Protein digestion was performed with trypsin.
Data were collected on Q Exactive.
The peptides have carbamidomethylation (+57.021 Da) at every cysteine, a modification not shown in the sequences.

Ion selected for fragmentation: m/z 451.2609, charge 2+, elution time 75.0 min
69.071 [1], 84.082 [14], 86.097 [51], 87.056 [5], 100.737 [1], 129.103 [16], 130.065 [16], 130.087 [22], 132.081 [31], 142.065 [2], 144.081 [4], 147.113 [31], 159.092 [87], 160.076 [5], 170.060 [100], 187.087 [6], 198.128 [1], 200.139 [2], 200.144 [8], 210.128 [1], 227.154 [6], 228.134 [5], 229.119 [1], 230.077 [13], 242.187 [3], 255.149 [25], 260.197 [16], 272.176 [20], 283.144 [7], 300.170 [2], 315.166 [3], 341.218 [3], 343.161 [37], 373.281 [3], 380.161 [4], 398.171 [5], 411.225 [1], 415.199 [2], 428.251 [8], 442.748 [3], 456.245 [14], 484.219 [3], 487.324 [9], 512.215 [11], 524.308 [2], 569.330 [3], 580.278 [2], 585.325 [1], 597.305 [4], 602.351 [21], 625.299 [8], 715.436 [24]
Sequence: WLDNLLK
P(correct): 0.99
Mods: none
Formula: C43H68N10O11
Monoisotopic mass: 900.5069 Da
Intensity explained: 63%
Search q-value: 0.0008
Neutral mass: 900.507 Da
Order not fixed by the main ion series: none
Interpreted peaks: {"147.113": "y1", "260.197": "y2", "373.281": "y3", "487.324": "y4", "602.351": "y5", "715.436": "y6", "300.170": "b2", "415.199": "b3", "129.103": "y1-18", "130.087": "y1-17", "242.187": "y2-18", "585.325": "y5-17", "512.215": "b4-17", "625.299": "b5-17", "272.176": "a2", "442.748": "precursor-17^2", "200.139": "NL-28 internal", "228.134": "NL internal", "229.119": "LD internal", "230.077": "DN internal", "341.218": "NLL internal", "343.161": "LDN internal", "456.245": "LDNL internal", "84.082": "imm K-17", "86.097": "imm L/I", "87.056": "imm N", "159.092": "imm W"}